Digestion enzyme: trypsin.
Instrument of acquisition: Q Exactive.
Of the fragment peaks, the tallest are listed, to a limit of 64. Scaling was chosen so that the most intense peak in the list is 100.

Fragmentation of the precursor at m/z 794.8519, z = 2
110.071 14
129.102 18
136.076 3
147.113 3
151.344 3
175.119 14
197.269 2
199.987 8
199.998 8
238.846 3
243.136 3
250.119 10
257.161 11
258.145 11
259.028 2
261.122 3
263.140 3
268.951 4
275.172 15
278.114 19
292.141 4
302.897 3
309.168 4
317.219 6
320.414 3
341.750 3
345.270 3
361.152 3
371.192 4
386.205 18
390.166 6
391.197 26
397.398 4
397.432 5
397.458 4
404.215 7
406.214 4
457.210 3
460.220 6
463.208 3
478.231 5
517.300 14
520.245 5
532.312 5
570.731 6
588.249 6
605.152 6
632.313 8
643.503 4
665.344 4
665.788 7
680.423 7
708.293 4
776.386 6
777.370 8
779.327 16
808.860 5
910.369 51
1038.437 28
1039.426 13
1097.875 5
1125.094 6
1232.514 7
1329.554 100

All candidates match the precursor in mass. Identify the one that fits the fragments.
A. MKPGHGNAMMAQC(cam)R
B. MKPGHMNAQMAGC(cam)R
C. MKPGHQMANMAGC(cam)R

C, i.e. MKPGHQMANMAGC(cam)R. The b and y ions that match come to 6 for A, 6 for B and 10 for C.

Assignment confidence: secure, 99%
Explained peaks: 110.071 immonium H, 175.119 y1, 292.141 internal PGH, 390.166 y7 2+, 463.208 y4, 588.249 y10 2+, 708.293 y6, 779.327 y7, 910.369 y8, 1038.437 y9, 1232.514 y11, 1329.554 y12